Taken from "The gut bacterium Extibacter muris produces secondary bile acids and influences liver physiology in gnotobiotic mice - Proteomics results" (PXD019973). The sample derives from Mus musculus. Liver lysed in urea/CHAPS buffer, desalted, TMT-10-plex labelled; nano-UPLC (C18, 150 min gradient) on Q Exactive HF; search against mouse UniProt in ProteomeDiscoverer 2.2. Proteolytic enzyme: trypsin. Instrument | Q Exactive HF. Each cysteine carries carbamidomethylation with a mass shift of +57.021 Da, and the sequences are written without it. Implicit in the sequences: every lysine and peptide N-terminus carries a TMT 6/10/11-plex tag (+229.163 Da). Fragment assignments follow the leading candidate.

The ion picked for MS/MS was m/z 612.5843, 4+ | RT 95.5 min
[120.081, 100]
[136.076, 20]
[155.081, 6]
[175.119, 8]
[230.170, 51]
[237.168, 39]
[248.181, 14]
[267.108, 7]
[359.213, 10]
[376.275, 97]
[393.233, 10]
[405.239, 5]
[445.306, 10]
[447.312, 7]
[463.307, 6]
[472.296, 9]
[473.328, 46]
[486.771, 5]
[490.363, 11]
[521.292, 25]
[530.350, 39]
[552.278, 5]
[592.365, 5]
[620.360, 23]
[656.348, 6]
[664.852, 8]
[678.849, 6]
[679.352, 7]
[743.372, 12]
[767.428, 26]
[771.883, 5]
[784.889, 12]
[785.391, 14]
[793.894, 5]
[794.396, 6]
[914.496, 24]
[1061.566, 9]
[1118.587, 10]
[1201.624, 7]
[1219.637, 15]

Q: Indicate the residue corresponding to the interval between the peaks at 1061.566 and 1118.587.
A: For a gap of 57.021, the match is glycine (G), with residue mass 57.021.

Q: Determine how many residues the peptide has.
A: It contains 17 residues.

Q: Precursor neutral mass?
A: 2446.308 Da, obtained as 4 × (m/z − 1.00728).

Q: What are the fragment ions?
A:
376.275  y1
473.328  y2
237.168  y2++
530.350  y3
393.233  b1
521.292  b2
620.360  b3
767.428  b4
914.496  b5
1061.566  b6
1118.587  b7
1219.637  b8
678.849  b9++
743.372  b10++
793.894  b11++
1201.624  b8-H2O
784.889  b11-H2O++
592.365  a3
155.081  int GP
267.108  int HE
120.081  imm. F
136.076  imm. Y
230.170  tag ion
679.352  b9++ iso1
785.391  b11-H2O++ iso1
794.396  b11++ iso1

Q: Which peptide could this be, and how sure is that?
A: YQVFFFGTHETAFLGPK (0.99)

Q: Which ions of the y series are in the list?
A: y1, y2 and y3.

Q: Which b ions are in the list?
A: b1, b2, b3, b4, b5, b6, b7, b8, b9, b10 and b11.

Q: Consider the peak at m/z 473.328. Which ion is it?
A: m/z 473.328 is assigned as y2, that is, the last 2 residues (PK), charge 1+.